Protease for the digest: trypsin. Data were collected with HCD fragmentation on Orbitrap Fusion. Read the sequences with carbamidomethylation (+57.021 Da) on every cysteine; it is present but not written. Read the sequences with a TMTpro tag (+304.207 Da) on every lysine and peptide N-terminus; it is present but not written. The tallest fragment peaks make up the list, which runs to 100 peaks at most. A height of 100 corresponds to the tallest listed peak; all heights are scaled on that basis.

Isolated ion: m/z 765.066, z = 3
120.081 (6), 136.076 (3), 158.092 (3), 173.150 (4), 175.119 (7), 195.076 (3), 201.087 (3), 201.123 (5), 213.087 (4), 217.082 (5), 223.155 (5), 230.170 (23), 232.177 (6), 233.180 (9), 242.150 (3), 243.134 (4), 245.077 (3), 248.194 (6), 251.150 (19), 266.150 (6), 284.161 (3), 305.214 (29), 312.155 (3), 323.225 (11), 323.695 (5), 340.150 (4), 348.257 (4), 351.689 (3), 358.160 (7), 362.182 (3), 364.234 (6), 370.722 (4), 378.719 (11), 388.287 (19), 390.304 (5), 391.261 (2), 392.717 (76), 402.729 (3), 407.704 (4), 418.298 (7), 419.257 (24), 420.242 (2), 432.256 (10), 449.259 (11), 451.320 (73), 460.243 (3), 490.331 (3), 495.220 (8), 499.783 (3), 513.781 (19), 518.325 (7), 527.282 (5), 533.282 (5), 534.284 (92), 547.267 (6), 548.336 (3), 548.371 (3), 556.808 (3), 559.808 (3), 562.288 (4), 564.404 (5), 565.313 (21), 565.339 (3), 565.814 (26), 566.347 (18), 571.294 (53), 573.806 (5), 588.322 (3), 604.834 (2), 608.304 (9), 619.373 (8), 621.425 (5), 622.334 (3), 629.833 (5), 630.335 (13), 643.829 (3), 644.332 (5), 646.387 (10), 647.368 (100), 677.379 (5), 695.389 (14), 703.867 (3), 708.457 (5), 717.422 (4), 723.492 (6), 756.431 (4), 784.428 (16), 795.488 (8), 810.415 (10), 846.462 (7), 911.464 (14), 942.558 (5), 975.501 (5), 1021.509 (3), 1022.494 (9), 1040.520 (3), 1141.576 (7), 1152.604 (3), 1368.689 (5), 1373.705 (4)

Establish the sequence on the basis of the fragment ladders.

The precursor m/z of 765.066 at charge 3+ translates to a neutral mass of 2292.176 Da.

y ladder as read from the C-terminus, with water plus a proton (19.018) as the base:
y1 451.320: +432.302 = K(+304.21)
y2 566.347: +115.027 = D
y3 695.389: +129.042 = E
y4 810.415: +115.026 = D
y5 911.464: +101.049 = T
y7 1152.604: +241.140 = a gap consistent with L/I + Q
Remainder from the last y ion to MH+: 1140.58 = a gap that this step does not resolve

From a start of one proton (1.007), the b ions read from the N-terminal end:
b1 419.257: +418.250 = N with the terminal +304.21
b2 534.284: +115.027 = D
b3 647.368: +113.084 = L/I
b4 784.428: +137.060 = H
b? 1141.576: +357.148 = a gap that this step does not resolve

Result: NDLH(357.148 Da)(241.140 Da)TDEDK, incomplete where a mass is shown. Any L could be I.

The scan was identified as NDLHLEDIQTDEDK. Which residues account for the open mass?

357.148 Da is LED, whose residues add up to 357.154.
241.140 Da is IQ, whose residues add up to 241.143.
Whole peptide: calculated 2292.173 Da, measured 2292.176.

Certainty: very high
Peak assignments:
- int TD, 217.08
- int LH-CO, 223.16
- int IQ, 242.15
- int LE, 243.13
- int ED, 245.08
- int LH, 251.15
- tag ion, 305.21
- int LED-H2O, 340.15
- int LED, 358.16
- int LHL, 364.23
- a1+, 391.26
- b4++, 392.72
- b1+, 419.26
- b5++, 449.26
- y1+, 451.32
- int HLED, 495.22
- b6++, 513.78
- b2+, 534.28
- y2-H2O+, 548.34
- b7-H2O++, 562.29
- y2+, 566.35
- b7++, 571.29
- a3+, 619.37
- b3-NH3+, 630.34
- b3+, 647.37
- y3-H2O+, 677.38
- y3+, 695.39
- a4+, 756.43
- b4+, 784.43
- y4+, 810.42
- y5+, 911.46
- y6-H2O+, 1021.51
- y6-NH3+, 1022.49
- b7+, 1141.58
- y7+, 1152.60